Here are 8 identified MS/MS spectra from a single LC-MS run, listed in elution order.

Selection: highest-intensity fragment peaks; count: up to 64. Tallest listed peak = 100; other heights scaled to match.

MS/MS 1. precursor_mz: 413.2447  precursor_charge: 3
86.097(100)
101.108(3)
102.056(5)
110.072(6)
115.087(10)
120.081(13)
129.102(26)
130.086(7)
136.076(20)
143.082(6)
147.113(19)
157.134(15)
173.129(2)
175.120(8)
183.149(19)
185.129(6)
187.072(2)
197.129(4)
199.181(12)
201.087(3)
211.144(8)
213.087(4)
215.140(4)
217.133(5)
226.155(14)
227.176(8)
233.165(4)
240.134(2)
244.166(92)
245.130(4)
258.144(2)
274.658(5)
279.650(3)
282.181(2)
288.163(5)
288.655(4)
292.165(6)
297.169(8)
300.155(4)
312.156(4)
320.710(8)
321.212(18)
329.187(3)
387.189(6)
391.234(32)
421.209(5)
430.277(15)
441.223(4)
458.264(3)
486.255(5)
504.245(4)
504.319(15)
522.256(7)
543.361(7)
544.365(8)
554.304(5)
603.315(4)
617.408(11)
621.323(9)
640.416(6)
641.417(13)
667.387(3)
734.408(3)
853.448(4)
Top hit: YKETVLIFPK (prob. 99%)
Modified residues: none
Monoisotopic mass: 1236.7118 Da
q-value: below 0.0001
Source protein: Radical SAM core domain-containing protein (MXAN_6263, Q1CYY1)
Peak assignments:
86.097(100) (imm L/I)
101.108(3) (imm K)
102.056(5) (imm E)
110.072(6) (unknown)
115.087(10) (unknown)
120.081(13) (imm F)
129.102(26) (y1-H2O+)
130.086(7) (y1-NH3+)
136.076(20) (imm Y)
143.082(6) (unknown)
147.113(19) (y1+)
157.134(15) (unknown)
173.129(2) (unknown)
175.120(8) (unknown)
183.149(19) (unknown)
185.129(6) (unknown)
187.072(2) (unknown)
197.129(4) (unknown)
199.181(12) (LI-CO internal)
201.087(3) (unknown)
211.144(8) (unknown)
213.087(4) (unknown)
215.140(4) (unknown)
217.133(5) (FP-CO internal)
226.155(14) (y2-H2O+)
227.176(8) (LI internal)
233.165(4) (unknown)
240.134(2) (KE-H2O internal)
244.166(92) (y2+)
245.130(4) (FP internal)
258.144(2) (KE internal)
274.658(5) (unknown)
279.650(3) (unknown)
282.181(2) (unknown)
288.163(5) (unknown)
288.655(4) (unknown)
292.165(6) (b2+)
297.169(8) (unknown)
300.155(4) (unknown)
312.156(4) (unknown)
320.710(8) (unknown)
321.212(18) (unknown)
329.187(3) (unknown)
387.189(6) (unknown)
391.234(32) (y3+)
421.209(5) (b3+)
430.277(15) (unknown)
441.223(4) (unknown)
458.264(3) (KETV internal)
486.255(5) (unknown)
504.245(4) (b4-H2O+)
504.319(15) (y4+)
522.256(7) (b4+)
543.361(7) (unknown)
544.365(8) (unknown)
554.304(5) (unknown)
603.315(4) (b5-H2O+)
617.408(11) (y5+)
621.323(9) (b5+)
640.416(6) (unknown)
641.417(13) (unknown)
667.387(3) (unknown)
734.408(3) (b6+)
853.448(4) (unknown)
Probably mixed in: ALPLALAR/2 at m/z 412.77, with 175.120 y1+, 185.129 b2+, 282.181 b3+, 430.277 y4+, 543.361 y5+, 640.416 y6+

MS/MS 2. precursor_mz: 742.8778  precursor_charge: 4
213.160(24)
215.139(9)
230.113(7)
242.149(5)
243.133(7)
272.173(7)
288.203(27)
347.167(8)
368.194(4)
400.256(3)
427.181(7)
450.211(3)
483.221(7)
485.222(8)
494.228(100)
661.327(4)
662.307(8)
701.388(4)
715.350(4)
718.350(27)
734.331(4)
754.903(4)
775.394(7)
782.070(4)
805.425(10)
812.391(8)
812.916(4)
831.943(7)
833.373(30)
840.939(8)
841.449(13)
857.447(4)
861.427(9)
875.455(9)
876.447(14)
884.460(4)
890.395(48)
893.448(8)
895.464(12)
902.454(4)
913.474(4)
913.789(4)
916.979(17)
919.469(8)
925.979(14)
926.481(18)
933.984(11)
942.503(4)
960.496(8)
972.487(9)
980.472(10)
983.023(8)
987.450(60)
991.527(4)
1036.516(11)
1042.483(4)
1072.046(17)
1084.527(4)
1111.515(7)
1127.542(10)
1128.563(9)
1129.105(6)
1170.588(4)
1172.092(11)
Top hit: KVLVDANLGWFHQTASTLPGDGSNLGDR (prob. 90%)
Modified residues: none
Monoisotopic mass: 2967.4839 Da
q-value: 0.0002
Peak assignments:
213.160(24) (VL internal)
215.139(9) (TL internal)
230.113(7) (QT internal)
242.149(5) (unknown)
243.133(7) (unknown)
272.173(7) (unknown)
288.203(27) (unknown)
347.167(8) (y3+)
368.194(4) (unknown)
400.256(3) (unknown)
427.181(7) (unknown)
450.211(3) (unknown)
483.221(7) (unknown)
485.222(8) (y10-H2O++)
494.228(100) (y10++)
661.327(4) (y6+)
662.307(8) (unknown)
701.388(4) (unknown)
715.350(4) (unknown)
718.350(27) (y7+)
734.331(4) (unknown)
754.903(4) (b13++)
775.394(7) (unknown)
782.070(4) (unknown)
805.425(10) (b14++)
812.391(8) (unknown)
812.916(4) (unknown)
831.943(7) (b15-H2O++)
833.373(30) (y8+)
840.939(8) (b15++)
841.449(13) (unknown)
857.447(4) (unknown)
861.427(9) (unknown)
875.455(9) (b16-H2O++)
876.447(14) (unknown)
884.460(4) (b16++)
890.395(48) (y9+)
893.448(8) (unknown)
895.464(12) (unknown)
902.454(4) (unknown)
913.474(4) (unknown)
913.789(4) (unknown)
916.979(17) (unknown)
919.469(8) (unknown)
925.979(14) (b17-H2O++)
926.481(18) (b17-NH3++)
933.984(11) (unknown)
942.503(4) (unknown)
960.496(8) (unknown)
972.487(9) (unknown)
980.472(10) (unknown)
983.023(8) (b18-NH3++)
987.450(60) (y10+)
991.527(4) (b18++)
1036.516(11) (unknown)
1042.483(4) (unknown)
1072.046(17) (unknown)
1084.527(4) (unknown)
1111.515(7) (unknown)
1127.542(10) (unknown)
1128.563(9) (unknown)
1129.105(6) (unknown)
1170.588(4) (unknown)
1172.092(11) (unknown)

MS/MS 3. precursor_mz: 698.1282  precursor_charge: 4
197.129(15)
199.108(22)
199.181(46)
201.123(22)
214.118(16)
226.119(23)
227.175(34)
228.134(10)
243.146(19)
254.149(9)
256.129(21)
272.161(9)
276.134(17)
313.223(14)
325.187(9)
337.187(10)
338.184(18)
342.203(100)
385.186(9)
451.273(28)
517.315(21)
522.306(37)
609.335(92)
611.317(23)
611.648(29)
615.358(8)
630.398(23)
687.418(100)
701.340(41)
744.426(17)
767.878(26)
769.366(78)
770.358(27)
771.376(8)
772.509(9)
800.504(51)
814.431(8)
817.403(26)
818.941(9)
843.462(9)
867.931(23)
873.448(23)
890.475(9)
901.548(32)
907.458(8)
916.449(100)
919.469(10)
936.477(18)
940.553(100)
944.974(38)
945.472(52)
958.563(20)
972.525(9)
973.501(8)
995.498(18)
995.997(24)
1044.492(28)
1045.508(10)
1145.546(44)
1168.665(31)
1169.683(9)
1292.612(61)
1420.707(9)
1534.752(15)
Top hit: KLAFGLGLTGPTVNKFTQFC[+57.0215]SALYR (prob. 99%)
Modified residues: carbamidomethylation on C20
Monoisotopic mass: 2788.4734 Da
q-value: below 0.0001
Source protein: Succinate--CoA ligase [ADP-forming] subunit beta (sucC, Q1D6I9)
Peak assignments:
197.129(15) (unknown)
199.108(22) (PT internal)
199.181(46) (unknown)
201.123(22) (TV internal)
214.118(16) (VN internal)
226.119(23) (unknown)
227.175(34) (unknown)
228.134(10) (GLG internal)
243.146(19) (NK internal)
254.149(9) (GLT-H2O internal)
256.129(21) (TGP internal)
272.161(9) (GLT internal)
276.134(17) (QF internal)
313.223(14) (b3+)
325.187(9) (unknown)
337.187(10) (unknown)
338.184(18) (y2+)
342.203(100) (unknown)
385.186(9) (y6++)
451.273(28) (y3+)
517.315(21) (b5+)
522.306(37) (y4+)
609.335(92) (y5+)
611.317(23) (y15+++)
611.648(29) (y15+++ iso1)
615.358(8) (unknown)
630.398(23) (b6+)
687.418(100) (b7+)
701.340(41) (unknown)
744.426(17) (unknown)
767.878(26) (y12++)
769.366(78) (y6+)
770.358(27) (unknown)
771.376(8) (unknown)
772.509(9) (a8+)
800.504(51) (b8+)
814.431(8) (unknown)
817.403(26) (y13++)
818.941(9) (unknown)
843.462(9) (unknown)
867.931(23) (y14++)
873.448(23) (unknown)
890.475(9) (unknown)
901.548(32) (b9+)
907.458(8) (y15-H2O++)
916.449(100) (y7+)
919.469(10) (unknown)
936.477(18) (unknown)
940.553(100) (b10-H2O+)
944.974(38) (y16++)
945.472(52) (y16++ iso1)
958.563(20) (b10+)
972.525(9) (unknown)
973.501(8) (unknown)
995.498(18) (y17++)
995.997(24) (y17++ iso1)
1044.492(28) (y8+)
1045.508(10) (unknown)
1145.546(44) (y9+)
1168.665(31) (unknown)
1169.683(9) (unknown)
1292.612(61) (y10+)
1420.707(9) (y11+)
1534.752(15) (y12+)

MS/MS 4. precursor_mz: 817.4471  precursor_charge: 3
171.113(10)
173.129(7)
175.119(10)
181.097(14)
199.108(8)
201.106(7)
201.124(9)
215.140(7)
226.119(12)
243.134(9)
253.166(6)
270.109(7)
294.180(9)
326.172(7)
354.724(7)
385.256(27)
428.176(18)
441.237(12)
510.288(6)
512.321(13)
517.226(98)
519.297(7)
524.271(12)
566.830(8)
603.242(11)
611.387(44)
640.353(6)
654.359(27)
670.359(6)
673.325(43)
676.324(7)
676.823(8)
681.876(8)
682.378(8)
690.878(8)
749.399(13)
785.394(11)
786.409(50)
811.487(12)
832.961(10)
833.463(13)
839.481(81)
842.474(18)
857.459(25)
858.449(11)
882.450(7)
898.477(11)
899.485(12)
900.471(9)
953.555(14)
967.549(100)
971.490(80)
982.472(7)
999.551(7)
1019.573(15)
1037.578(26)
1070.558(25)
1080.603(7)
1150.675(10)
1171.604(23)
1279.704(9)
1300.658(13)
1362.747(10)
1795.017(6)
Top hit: LRLEVPMPTLETVNALRPGASDA (prob. 90%)
Modified residues: none
Monoisotopic mass: 2449.2999 Da
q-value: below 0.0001
Source protein: Response regulator (MXAN_5505, Q1D125)
Peak assignments:
171.113(10) (PT-CO internal)
173.129(7) (TV-CO internal)
175.119(10) (unknown)
181.097(14) (PT-H2O internal)
199.108(8) (PT internal)
201.106(7) (unknown)
201.124(9) (TV internal)
215.140(7) (TL internal)
226.119(12) (PGA internal)
243.134(9) (LE internal)
253.166(6) (b2-NH3+)
270.109(7) (unknown)
294.180(9) (unknown)
326.172(7) (EVP internal)
354.724(7) (b6++)
385.256(27) (unknown)
428.176(18) (PGASD internal)
441.237(12) (PTLE internal)
510.288(6) (b9-H2O++)
512.321(13) (b4+)
517.226(98) (y6+)
519.297(7) (b9++)
524.271(12) (unknown)
566.830(8) (b10-H2O++)
603.242(11) (unknown)
611.387(44) (b5+)
640.353(6) (b11++)
654.359(27) (unknown)
670.359(6) (unknown)
673.325(43) (y7+)
676.324(7) (unknown)
676.823(8) (unknown)
681.876(8) (b12-H2O++)
682.378(8) (b12-NH3++)
690.878(8) (b12++)
749.399(13) (unknown)
785.394(11) (unknown)
786.409(50) (y8+)
811.487(12) (a7+)
832.961(10) (b15++)
833.463(13) (b15++ iso1)
839.481(81) (b7+)
842.474(18) (unknown)
857.459(25) (y9+)
858.449(11) (unknown)
882.450(7) (unknown)
898.477(11) (unknown)
899.485(12) (unknown)
900.471(9) (unknown)
953.555(14) (unknown)
967.549(100) (b17++)
971.490(80) (y10+)
982.472(7) (unknown)
999.551(7) (unknown)
1019.573(15) (b9-H2O+)
1037.578(26) (b9+)
1070.558(25) (y11+)
1080.603(7) (unknown)
1150.675(10) (b10+)
1171.604(23) (y12+)
1279.704(9) (b11+)
1300.658(13) (y13+)
1362.747(10) (b12-H2O+)
1795.017(6) (unknown)
Probably mixed in: ATPHISAAPGDFADVVLMPGDPLR/3 at m/z 816.42, with 175.119 y1+, 385.256 y3+, 654.359 y6+, 749.399 b8+, 785.394 y7+, 898.477 y8+

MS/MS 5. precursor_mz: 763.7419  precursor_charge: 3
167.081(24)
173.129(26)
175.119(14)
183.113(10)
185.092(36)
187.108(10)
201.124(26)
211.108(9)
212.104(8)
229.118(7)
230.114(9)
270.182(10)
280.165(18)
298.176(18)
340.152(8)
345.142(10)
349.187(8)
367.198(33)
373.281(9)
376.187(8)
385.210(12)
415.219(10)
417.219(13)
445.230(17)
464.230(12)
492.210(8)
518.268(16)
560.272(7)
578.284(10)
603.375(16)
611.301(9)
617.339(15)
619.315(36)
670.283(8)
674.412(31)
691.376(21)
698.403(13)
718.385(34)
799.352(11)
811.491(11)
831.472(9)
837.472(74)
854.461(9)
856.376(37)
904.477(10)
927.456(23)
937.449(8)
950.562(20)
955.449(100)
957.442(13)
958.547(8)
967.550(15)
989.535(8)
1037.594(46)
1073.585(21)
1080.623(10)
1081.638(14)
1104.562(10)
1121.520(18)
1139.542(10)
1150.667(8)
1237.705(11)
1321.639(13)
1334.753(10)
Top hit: VSVMGHGMGVPSISIYATELIK (prob. 99%)
Modified residues: none
Monoisotopic mass: 2288.1909 Da
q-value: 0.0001
Source protein: Purine nucleoside phosphorylase DeoD-type (deoD, Q1D9Z7)
Peak assignments:
167.081(24) (PS-H2O internal)
173.129(26) (SI-CO internal)
175.119(14) (unknown)
183.113(10) (SI-H2O internal)
185.092(36) (PS internal)
187.108(10) (b2+)
201.124(26) (SI internal)
211.108(9) (unknown)
212.104(8) (unknown)
229.118(7) (unknown)
230.114(9) (unknown)
270.182(10) (unknown)
280.165(18) (PSI-H2O internal)
298.176(18) (PSI internal)
340.152(8) (unknown)
345.142(10) (unknown)
349.187(8) (unknown)
367.198(33) (unknown)
373.281(9) (y3+)
376.187(8) (unknown)
385.210(12) (PSIS internal)
415.219(10) (ATEL internal)
417.219(13) (b4+)
445.230(17) (unknown)
464.230(12) (unknown)
492.210(8) (unknown)
518.268(16) (unknown)
560.272(7) (unknown)
578.284(10) (unknown)
603.375(16) (y5+)
611.301(9) (b6+)
617.339(15) (unknown)
619.315(36) (unknown)
670.283(8) (unknown)
674.412(31) (y6+)
691.376(21) (unknown)
698.403(13) (unknown)
718.385(34) (unknown)
799.352(11) (b8+)
811.491(11) (unknown)
831.472(9) (unknown)
837.472(74) (y7+)
854.461(9) (unknown)
856.376(37) (b9+)
904.477(10) (unknown)
927.456(23) (a10+)
937.449(8) (b10-H2O+)
950.562(20) (y8+)
955.449(100) (b10+)
957.442(13) (unknown)
958.547(8) (unknown)
967.550(15) (unknown)
989.535(8) (unknown)
1037.594(46) (y9+)
1073.585(21) (unknown)
1080.623(10) (unknown)
1081.638(14) (unknown)
1104.562(10) (unknown)
1121.520(18) (b12-H2O+)
1139.542(10) (b12+)
1150.667(8) (y10+)
1237.705(11) (y11+)
1321.639(13) (b14-H2O+)
1334.753(10) (y12+)

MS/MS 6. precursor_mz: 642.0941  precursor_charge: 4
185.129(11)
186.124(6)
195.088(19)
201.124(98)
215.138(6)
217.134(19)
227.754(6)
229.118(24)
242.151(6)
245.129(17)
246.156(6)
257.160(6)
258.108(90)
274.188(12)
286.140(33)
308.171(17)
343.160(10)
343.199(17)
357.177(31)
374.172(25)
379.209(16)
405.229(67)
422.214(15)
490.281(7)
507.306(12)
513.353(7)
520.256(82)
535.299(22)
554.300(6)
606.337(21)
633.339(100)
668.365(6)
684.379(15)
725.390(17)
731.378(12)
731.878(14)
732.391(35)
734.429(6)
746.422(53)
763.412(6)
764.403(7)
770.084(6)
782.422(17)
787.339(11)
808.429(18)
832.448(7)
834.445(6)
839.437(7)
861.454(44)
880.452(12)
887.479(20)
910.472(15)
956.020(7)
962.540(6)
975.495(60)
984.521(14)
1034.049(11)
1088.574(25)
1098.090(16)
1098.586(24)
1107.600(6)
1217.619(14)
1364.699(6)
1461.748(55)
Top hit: AADIGAVGHLAKPFELNDLLDMVR (prob. 99%)
Modified residues: none
Monoisotopic mass: 2564.3421 Da
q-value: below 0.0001
Source protein: Response regulator (MXAN_2962, Q1D852)
Peak assignments:
185.129(11) (LA internal)
186.124(6) (unknown)
195.088(19) (GH internal)
201.124(98) (DI-CO internal)
215.138(6) (unknown)
217.134(19) (PF-CO internal)
227.754(6) (unknown)
229.118(24) (DI internal)
242.151(6) (IGA internal)
245.129(17) (PF internal)
246.156(6) (unknown)
257.160(6) (y2-NH3+)
258.108(90) (b3+)
274.188(12) (y2+)
286.140(33) (DIG internal)
308.171(17) (y5-H2O++)
343.160(10) (LND internal)
343.199(17) (unknown)
357.177(31) (ELN internal)
374.172(25) (PFE internal)
379.209(16) (GHLA internal)
405.229(67) (y3+)
422.214(15) (unknown)
490.281(7) (unknown)
507.306(12) (unknown)
513.353(7) (unknown)
520.256(82) (y4+)
535.299(22) (unknown)
554.300(6) (y14+++)
606.337(21) (unknown)
633.339(100) (y5+)
668.365(6) (unknown)
684.379(15) (unknown)
725.390(17) (unknown)
731.378(12) (y12++)
731.878(14) (y12++ iso1)
732.391(35) (y20+++)
734.429(6) (unknown)
746.422(53) (y6+)
763.412(6) (unknown)
764.403(7) (unknown)
770.084(6) (y21+++)
782.422(17) (unknown)
787.339(11) (unknown)
808.429(18) (y22+++)
832.448(7) (unknown)
834.445(6) (unknown)
839.437(7) (unknown)
861.454(44) (y7+)
880.452(12) (unknown)
887.479(20) (y15++)
910.472(15) (b18++)
956.020(7) (y16++)
962.540(6) (unknown)
975.495(60) (y8+)
984.521(14) (y17++)
1034.049(11) (y18++)
1088.574(25) (y9+)
1098.090(16) (y20++)
1098.586(24) (y20++ iso1)
1107.600(6) (unknown)
1217.619(14) (y10+)
1364.699(6) (y11+)
1461.748(55) (y12+)

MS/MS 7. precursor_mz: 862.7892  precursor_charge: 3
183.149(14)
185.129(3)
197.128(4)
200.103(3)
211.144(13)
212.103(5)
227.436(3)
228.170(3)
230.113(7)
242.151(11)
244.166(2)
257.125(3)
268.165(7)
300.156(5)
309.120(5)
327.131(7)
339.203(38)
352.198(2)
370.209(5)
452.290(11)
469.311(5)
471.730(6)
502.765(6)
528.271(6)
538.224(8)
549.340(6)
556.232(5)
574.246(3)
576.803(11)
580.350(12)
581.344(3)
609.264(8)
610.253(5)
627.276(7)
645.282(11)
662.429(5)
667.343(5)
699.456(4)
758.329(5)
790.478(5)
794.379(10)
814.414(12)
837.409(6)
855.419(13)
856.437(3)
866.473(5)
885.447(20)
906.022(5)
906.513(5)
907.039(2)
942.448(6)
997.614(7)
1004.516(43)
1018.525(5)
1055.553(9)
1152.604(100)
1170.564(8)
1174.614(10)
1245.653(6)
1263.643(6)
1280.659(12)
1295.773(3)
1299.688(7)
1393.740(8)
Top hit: ESQQTAPLPLQLQPGIAFSEYLR (prob. 90%)
Modified residues: none
Monoisotopic mass: 2585.3490 Da
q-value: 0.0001
Source protein: Uncharacterized protein (MXAN_4181, Q1D4R7)
Peak assignments:
183.149(14) (PL-CO internal)
185.129(3) (IA internal)
197.128(4) (unknown)
200.103(3) (unknown)
211.144(13) (PL internal)
212.103(5) (QT-H2O internal)
227.436(3) (unknown)
228.170(3) (unknown)
230.113(7) (QT internal)
242.151(11) (LQ internal)
244.166(2) (unknown)
257.125(3) (QQ internal)
268.165(7) (PGI internal)
300.156(5) (unknown)
309.120(5) (unknown)
327.131(7) (b3-H2O+)
339.203(38) (PLQ internal)
352.198(2) (unknown)
370.209(5) (QLQ internal)
452.290(11) (unknown)
469.311(5) (unknown)
471.730(6) (unknown)
502.765(6) (unknown)
528.271(6) (y9++)
538.224(8) (unknown)
549.340(6) (PLPLQ internal)
556.232(5) (b5-H2O+)
574.246(3) (b5+)
576.803(11) (y10++)
580.350(12) (unknown)
581.344(3) (unknown)
609.264(8) (unknown)
610.253(5) (unknown)
627.276(7) (b6-H2O+)
645.282(11) (b6+)
662.429(5) (unknown)
667.343(5) (y5+)
699.456(4) (unknown)
758.329(5) (unknown)
790.478(5) (unknown)
794.379(10) (unknown)
814.414(12) (y6+)
837.409(6) (b8-H2O+)
855.419(13) (b8+)
856.437(3) (unknown)
866.473(5) (y15++)
885.447(20) (y7+)
906.022(5) (unknown)
906.513(5) (unknown)
907.039(2) (unknown)
942.448(6) (unknown)
997.614(7) (unknown)
1004.516(43) (unknown)
1018.525(5) (unknown)
1055.553(9) (y9+)
1152.604(100) (y10+)
1170.564(8) (unknown)
1174.614(10) (unknown)
1245.653(6) (unknown)
1263.643(6) (y11-NH3+)
1280.659(12) (y11+)
1295.773(3) (unknown)
1299.688(7) (unknown)
1393.740(8) (y12+)

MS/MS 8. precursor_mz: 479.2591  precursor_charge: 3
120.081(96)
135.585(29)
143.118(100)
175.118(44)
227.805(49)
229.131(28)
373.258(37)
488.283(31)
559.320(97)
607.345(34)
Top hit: GLELMSFVADVVR (prob. 90%)
Modified residues: none
Monoisotopic mass: 1434.7541 Da
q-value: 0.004
Source protein: Frataxin family protein (MXAN_5339, Q1D1I4)
Peak assignments:
120.081(96) (imm F)
135.585(29) (unknown)
143.118(100) (a2+)
175.118(44) (y1+)
227.805(49) (unknown)
229.131(28) (unknown)
373.258(37) (y3+)
488.283(31) (y4+)
559.320(97) (y5+)
607.345(34) (unknown)

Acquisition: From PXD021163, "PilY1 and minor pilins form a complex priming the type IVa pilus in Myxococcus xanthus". The sample derives from Myxococcus xanthus DK 1622. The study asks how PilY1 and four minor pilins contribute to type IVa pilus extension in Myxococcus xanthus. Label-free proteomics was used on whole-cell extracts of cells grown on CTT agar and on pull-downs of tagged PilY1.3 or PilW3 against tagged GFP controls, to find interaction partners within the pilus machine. Cells lysed in 2% SLS at 95 °C, reduced (TCEP), alkylated (iodoacetamide), acetone precipitated, trypsin digested, C18 desalted; nanoLC C18 120 min gradient on Q Exactive Plus, data-dependent MS/MS, label-free quantification (iBAQ). Recorded for this sample: strain: DK1622 derivative. For digestion, trypsin was used.